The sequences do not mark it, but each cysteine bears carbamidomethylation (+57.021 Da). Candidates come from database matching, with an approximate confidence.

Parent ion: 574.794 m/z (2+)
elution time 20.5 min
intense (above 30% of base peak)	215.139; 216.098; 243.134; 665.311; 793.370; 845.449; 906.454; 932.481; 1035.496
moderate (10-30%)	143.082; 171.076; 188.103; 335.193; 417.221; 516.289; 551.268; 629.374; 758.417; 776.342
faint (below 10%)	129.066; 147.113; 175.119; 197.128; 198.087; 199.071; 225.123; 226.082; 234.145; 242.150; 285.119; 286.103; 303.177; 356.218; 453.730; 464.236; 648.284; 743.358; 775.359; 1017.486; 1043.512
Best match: IEIQNSETSK
How sure: almost certain, 99%
Modified residues: none; Share of listed intensity explained: 60%; Backbone bonds with an ion: 9 of 9; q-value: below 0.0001; Source protein: Lipoprotein (SMUL_0883, A0AA86DZ79); Residues: 39-48
Assigned peaks:
147.113  y1
215.139  a2
225.123  b2-H2O
234.145  y2
242.150  int IQ
243.134  b2
335.193  y3
356.218  b3
453.730  y8^2
464.236  y4
551.268  y5
648.284  y6-NH3
665.311  y6
775.359  y7-H2O
776.342  y7-NH3
793.370  y7
906.454  y8
1017.486  y9-H2O
1035.496  y9

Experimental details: The study covers Sulfurospirillum multivorans and Sulfurospirillum cavolei NBRC 109482. Sample conditions: material: cells; extract: crude extract, short SDS gel cleanup. Cleaved with trypsin. The spectra come from Orbitrap Fusion, and fragmentation was by HCD.